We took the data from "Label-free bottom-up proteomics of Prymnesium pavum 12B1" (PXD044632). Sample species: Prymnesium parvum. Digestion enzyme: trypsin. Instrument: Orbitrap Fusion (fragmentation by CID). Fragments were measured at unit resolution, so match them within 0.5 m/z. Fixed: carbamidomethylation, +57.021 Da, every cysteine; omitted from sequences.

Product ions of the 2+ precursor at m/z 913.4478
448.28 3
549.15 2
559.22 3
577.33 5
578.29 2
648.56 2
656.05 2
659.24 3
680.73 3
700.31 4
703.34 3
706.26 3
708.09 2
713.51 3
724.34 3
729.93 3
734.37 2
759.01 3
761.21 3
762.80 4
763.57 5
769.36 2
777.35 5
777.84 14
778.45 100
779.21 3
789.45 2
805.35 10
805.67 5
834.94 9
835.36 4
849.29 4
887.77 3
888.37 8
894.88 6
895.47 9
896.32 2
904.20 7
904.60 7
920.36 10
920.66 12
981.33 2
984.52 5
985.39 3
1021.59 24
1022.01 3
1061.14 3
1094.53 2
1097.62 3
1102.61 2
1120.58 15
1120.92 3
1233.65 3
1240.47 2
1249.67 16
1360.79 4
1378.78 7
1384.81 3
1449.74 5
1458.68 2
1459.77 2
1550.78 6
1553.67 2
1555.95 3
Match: KFTAEEVTPVAAEYDR
Estimated probability: 99%
Mods: none | Formula: C81H124N20O28 | Error: -4.6 ppm | Share of listed intensity explained: 29% | Bond coverage: 8 of 15 | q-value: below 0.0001 | Protein match: Medium-chain specific acyl-CoA dehydrogenase, mitochondrial (AB1Y20_004922, A0AB34J0A0) | Residues: 58-73 | Precursor neutral mass: 1824.881 Da | Residues whose order the peaks leave open: K1-F2, P9-V10, A11-R16
Labelled peaks:
448.28 3 b4
549.15 2 ?
559.22 3 ?
577.33 5 b5
578.29 2 b5+i
648.56 2 ?
656.05 2 ?
659.24 3 ?
680.73 3 ?
700.31 4 ?
703.34 3 ?
706.26 3 ?
708.09 2 ?
713.51 3 ?
724.34 3 y6
729.93 3 ?
734.37 2 ?
759.01 3 ?
761.21 3 ?
762.80 4 ?
763.57 5 ?
769.36 2 ?
777.35 5 ?
777.84 14 ?
778.45 100 ?
779.21 3 ?
789.45 2 ?
805.35 10 b7 or y7-H2O
805.67 5 ?
834.94 9 ?
835.36 4 ?
849.29 4 ?
887.77 3 ?
888.37 8 ?
894.88 6 ?
895.47 9 ?
896.32 2 ?
904.20 7 ?
904.60 7 p-H2O^2
920.36 10 ?
920.66 12 y8
981.33 2 ?
984.52 5 ?
985.39 3 ?
1021.59 24 y9
1022.01 3 ?
1061.14 3 ?
1094.53 2 ?
1097.62 3 ?
1102.61 2 ?
1120.58 15 y10
1120.92 3 ?
1233.65 3 ?
1240.47 2 ?
1249.67 16 y11
1360.79 4 y12-H2O
1378.78 7 y12
1384.81 3 ?
1449.74 5 y13
1458.68 2 ?
1459.77 2 ?
1550.78 6 y14
1553.67 2 ?
1555.95 3 ?